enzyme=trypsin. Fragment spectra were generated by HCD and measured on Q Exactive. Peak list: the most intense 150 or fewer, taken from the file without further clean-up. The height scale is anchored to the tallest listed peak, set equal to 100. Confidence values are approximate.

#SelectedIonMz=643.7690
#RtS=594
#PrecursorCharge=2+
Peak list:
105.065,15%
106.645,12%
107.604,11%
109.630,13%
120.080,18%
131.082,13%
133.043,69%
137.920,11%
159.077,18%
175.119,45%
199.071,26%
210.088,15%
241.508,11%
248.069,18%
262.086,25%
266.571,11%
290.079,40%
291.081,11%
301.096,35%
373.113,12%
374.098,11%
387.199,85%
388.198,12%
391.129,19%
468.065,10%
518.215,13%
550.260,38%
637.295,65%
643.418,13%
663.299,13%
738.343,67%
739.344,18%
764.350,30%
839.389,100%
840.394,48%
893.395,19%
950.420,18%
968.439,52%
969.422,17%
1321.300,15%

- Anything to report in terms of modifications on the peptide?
  Yes, the peptide is modified: carbamidomethylation on C3.

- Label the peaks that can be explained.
  a2: 131.082
imm(C(cam)): 133.043
b2: 159.077
y1: 175.119
int SC[Carbamidomethyl]: 248.069
int C[Carbamidomethyl]E-CO: 262.086
int C[Carbamidomethyl]E: 290.079
int C[Carbamidomethyl]E 13C: 291.081
b3-H2O: 301.096
y3: 387.199
y3 13C: 388.198
int C[Carbamidomethyl]ET: 391.129
y4: 550.260
y5: 637.295
y6: 738.343
y6 13C: 739.344
y7: 839.389
y7 13C: 840.394
y8-H2O: 950.420
y8: 968.439

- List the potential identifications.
  * ASC[Carbamidomethyl]ETTSYPDR | 99%

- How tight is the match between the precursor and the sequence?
  The m/z should be 643.7695 in theory, so the error is -0.8 ppm.

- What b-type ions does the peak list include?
  b2.

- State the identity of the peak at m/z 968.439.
  Ion: y8. m/z: 968.439. Corresponds to the last 8 residues (ETTSYPDR), charge 1+.

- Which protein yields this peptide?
  Pectinesterase inhibitor 7 (PMEI7, Q9SB37, Arabidopsis thaliana), residues 40 to 50 (not unique: other genes encoding it, 3).